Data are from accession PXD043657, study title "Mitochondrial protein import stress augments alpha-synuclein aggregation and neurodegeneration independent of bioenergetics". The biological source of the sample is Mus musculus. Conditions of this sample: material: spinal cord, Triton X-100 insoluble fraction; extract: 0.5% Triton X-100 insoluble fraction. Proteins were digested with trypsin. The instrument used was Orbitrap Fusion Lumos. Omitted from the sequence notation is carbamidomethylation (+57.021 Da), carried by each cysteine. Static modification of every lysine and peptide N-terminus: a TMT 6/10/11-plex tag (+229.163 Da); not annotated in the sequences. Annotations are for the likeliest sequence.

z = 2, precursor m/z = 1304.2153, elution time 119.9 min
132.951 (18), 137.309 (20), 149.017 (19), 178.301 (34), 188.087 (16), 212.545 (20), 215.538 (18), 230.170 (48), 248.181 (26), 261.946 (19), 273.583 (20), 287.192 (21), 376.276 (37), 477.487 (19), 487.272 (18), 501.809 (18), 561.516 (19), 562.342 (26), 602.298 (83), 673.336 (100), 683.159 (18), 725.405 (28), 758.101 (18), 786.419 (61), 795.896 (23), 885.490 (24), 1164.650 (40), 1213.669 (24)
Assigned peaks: 376.276 (y1 +K); 562.342 (y3 +GE); 725.405 (y4 +Y); 1164.650 (y9); 287.192 (b1 +G); 487.272 (b3 +AE); 602.298 (b4 +D); 673.336 (b5 +A); 786.419 (b6 +L); 885.490 (b7 +V); 1213.669 (b10 +TLN); 230.170 (intact tag)
Top hit: GAEDALVTLNMVPGVSVYGEK (secure, 99%)
Monoisotopic mass: 2606.4031 Da; Bond coverage: 11 of 20; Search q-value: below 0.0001